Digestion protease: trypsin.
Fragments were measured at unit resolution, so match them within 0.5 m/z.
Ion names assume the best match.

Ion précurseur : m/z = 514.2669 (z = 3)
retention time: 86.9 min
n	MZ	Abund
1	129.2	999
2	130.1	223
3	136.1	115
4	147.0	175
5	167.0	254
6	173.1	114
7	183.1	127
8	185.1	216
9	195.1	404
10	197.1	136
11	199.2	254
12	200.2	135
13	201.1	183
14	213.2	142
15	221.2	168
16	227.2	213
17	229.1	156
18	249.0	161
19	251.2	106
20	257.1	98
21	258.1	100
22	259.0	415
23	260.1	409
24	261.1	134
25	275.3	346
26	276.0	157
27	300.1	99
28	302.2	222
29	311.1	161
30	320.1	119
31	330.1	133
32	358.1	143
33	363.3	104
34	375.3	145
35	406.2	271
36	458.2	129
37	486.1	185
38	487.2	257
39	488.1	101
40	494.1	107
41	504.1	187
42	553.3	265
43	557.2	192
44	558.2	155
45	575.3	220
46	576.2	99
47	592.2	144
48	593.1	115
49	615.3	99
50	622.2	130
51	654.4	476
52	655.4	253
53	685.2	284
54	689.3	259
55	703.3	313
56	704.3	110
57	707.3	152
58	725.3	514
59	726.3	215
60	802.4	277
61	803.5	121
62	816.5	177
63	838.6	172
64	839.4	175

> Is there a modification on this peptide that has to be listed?
Yes: oxidation on M2.

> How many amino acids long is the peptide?
13 amino acid residues.

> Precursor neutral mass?
It comes to 1539.779 Da, via (m/z − 1.00728) × 3.

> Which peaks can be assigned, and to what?
147.0 [y(1)], 275.3 [y(2)], 406.2 [y(3)], 553.3 [y(4)], 654.4 [y(5)], 725.3 [y(6)], 363.3 [y(6)(2+)], 838.6 [y(7)], 375.3 [b(3)], 504.1 [b(4)], 575.3 [b(5)], 703.3 [b(6)], 816.5 [b(7)], 129.2 [y(1)-H2O], 258.1 [b(2)-H2O], 358.1 [b(3)-NH3], 487.2 [b(4)-NH3], 488.1 [b(4)-NH3 13C], 576.2 [b(5) 13C], 655.4 [y(5) 13C], 704.3 [b(6) 13C], 726.3 [y(6) 13C]

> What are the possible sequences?
QM[+15.9949]VEAQLATFMKK
Confidence: almost certain